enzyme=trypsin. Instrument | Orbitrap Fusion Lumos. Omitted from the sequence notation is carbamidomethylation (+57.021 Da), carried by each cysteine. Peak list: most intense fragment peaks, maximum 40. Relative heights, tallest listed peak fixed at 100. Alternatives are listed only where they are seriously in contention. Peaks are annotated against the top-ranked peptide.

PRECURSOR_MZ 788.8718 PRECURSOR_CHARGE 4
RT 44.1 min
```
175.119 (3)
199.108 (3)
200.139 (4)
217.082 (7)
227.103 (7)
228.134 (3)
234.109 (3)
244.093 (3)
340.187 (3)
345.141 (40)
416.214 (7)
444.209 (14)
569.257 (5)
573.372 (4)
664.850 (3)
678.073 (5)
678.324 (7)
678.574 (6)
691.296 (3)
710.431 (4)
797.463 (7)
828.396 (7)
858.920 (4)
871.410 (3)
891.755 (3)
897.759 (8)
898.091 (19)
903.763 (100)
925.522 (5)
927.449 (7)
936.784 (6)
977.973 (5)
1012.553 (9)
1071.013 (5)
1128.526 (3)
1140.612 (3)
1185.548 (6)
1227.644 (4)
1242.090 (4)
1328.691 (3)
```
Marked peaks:
y1 +R: 175.12
y5: 573.37
y6 +H: 710.43
y7 +S: 797.46
y8 +Q: 925.52
y9 +S: 1012.55
y10 +Q: 1140.61
y11 +S: 1227.64
y12 +T: 1328.69
y12^2: 664.85
y15^2 +CVE: 858.92
y16^2 +H: 927.45
y17^2 +T: 977.97
y18^2 +W: 1071.01
y19^2 +D: 1128.53
y20^2 +N: 1185.55
y21^2 +I: 1242.09
y21^3: 828.40
y22^3 +E: 871.41
y23^3 +P: 903.76
y24^3 +V: 936.78
b2 +TD: 217.08
b3 +Q: 345.14
b4 +V: 444.21
a4: 416.21
int PE-CO: 199.11
int QV-CO: 200.14
int PE: 227.10
int QV: 228.13
int DQ: 244.09
int PEI: 340.19
int PEIND: 569.26
Proposed peptide: TDQVPEINDWTHCVETSQSQSHTLAIR
Probability correct: 0.99
Mods: only the fixed ones; Chemical formula: C132H206N40O48S; Calculated mass: 3151.4629 Da; Error: -1.5 ppm; Share of listed intensity explained: 84%; Neutral mass: 3151.458 Da; Residues whose order the peaks leave open: T1-D2, C13-E15, T23-I26